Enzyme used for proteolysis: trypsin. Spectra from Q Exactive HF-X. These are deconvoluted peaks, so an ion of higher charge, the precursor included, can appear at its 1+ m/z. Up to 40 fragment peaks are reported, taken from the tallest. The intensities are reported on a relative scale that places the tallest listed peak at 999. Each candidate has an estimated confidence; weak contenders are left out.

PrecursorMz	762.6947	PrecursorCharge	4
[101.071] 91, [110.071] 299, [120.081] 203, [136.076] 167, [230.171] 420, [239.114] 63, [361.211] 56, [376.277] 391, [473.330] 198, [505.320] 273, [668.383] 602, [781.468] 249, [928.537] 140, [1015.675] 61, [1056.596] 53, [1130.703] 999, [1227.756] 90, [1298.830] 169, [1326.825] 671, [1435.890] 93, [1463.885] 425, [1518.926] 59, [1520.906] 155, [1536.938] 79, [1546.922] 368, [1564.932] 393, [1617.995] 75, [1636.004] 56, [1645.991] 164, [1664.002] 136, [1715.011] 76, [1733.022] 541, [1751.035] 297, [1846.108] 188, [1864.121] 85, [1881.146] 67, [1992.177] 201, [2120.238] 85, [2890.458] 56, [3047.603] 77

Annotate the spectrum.
376.28 [y1 +K[+229.1629]]; 505.32 [y2 +E]; 668.38 [y3 +Y]; 781.47 [y4 +I]; 928.54 [y5 +F]; 1056.60 [y6 +Q]; 361.21 [b1 +[+229.1629]-M]; 1015.68 [b5]; 1130.70 [b6 +D]; 1227.76 [b7 +P]; 1326.83 [b8 +V]; 1463.89 [b9 +H]; 1564.93 [b10 +T]; 1664.00 [b11 +V]; 1751.04 [b12 +S]; 1864.12 [b13 +L]; 1992.18 [b14 +Q]; 2120.24 [b15 +Q]; 1546.92 [b10-H2O]; 1645.99 [b11-H2O]; 1733.02 [b12-H2O]; 1846.11 [b13-H2O]; 1298.83 [a8]; 1435.89 [a9]; 1536.94 [a10]; 1636.00 [a11]; 239.11 [int HT]; 101.07 [immonium Q]; 110.07 [immonium H]; 120.08 [immonium F]; 136.08 [immonium Y]; 230.17 [whole tag]

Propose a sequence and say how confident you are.
1. [+229.1629]-MLALK[+229.1629]DPVHTVSLQQFIYEK[+229.1629] (prob. 99%)

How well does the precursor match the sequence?
That is an error of 0.0 ppm, since the calculated m/z is 762.6947.

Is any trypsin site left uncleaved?
The peptide has 1, after K5.

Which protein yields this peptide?
Importin-11 (IPO11, Q9UI26), residues 921 to 940.